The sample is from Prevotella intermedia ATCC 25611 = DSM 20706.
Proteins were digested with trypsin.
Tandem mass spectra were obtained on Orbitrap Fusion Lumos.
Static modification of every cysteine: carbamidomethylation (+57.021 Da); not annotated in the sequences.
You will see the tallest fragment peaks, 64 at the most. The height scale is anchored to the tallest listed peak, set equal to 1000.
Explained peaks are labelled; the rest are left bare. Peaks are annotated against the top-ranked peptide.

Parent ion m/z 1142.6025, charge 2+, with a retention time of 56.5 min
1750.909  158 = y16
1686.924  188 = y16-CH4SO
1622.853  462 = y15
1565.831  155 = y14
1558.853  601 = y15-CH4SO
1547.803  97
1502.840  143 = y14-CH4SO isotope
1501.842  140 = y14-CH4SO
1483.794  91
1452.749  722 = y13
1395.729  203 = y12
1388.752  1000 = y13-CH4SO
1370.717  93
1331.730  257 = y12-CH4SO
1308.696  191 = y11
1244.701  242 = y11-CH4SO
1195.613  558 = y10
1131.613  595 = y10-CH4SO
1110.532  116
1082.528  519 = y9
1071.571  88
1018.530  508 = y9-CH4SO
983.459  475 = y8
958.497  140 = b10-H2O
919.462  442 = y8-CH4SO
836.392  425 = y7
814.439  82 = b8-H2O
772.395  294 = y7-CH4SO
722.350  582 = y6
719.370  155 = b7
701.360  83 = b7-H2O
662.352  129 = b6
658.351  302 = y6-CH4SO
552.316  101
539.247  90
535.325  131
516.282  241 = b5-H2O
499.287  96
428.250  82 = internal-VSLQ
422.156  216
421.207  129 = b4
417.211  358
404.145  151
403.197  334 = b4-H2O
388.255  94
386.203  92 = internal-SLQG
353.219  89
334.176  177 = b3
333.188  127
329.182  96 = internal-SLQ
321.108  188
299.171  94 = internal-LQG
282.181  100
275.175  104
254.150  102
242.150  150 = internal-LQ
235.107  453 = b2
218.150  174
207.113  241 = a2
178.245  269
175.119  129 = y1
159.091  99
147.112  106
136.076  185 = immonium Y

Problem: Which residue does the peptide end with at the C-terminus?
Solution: Arginine (R)

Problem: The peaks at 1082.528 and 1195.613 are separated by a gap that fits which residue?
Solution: The step is 113.085; leucine or isoleucine (L/I) has residue mass 113.084 and matches it.

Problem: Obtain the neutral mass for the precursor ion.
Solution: 2283.190 Da, the result of (m/z minus 1.00728) times 2.

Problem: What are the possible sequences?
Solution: {"AYVSLQGLGSIIVFNPTTM(ox)TR": "firm"}